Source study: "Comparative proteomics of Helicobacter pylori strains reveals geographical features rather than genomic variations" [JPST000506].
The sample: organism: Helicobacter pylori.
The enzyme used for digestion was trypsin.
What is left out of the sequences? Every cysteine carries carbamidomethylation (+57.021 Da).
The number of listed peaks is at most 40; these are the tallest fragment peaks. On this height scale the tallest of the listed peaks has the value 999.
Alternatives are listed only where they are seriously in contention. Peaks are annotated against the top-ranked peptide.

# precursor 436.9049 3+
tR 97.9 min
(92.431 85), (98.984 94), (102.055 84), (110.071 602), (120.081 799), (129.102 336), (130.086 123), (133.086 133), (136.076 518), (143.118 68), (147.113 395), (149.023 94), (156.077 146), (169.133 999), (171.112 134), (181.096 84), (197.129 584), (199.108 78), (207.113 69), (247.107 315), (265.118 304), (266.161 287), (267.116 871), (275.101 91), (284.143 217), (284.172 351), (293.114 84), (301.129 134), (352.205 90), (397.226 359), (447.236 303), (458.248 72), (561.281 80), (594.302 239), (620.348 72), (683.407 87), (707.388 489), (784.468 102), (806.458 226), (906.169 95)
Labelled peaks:
  147.113 y1
  284.172 y2
  447.236 y3
  594.302 y4
  707.388 y5
  806.458 y6
  293.114 b2
  129.102 y1-H2O
  130.086 y1-NH3
  266.161 y2-H2O
  275.101 b2-H2O
  102.055 a1
  265.118 a2
  169.133 PV-CO internal
  197.129 PV internal
  301.129 YH internal
  561.281 LFYH internal
  620.348 PVLFY internal
  110.071 imm H
  120.081 imm F
  136.076 imm Y
Peptide call: EYIPVLFYHK (confident)
Mass error: +1.1 ppm | Bond coverage: 7 of 9 | Protein match: Phosphopentomutase (deoB, P56195) | Taxon: Helicobacter pylori | Residues the ladder does not order: E1-Y2, I3-P4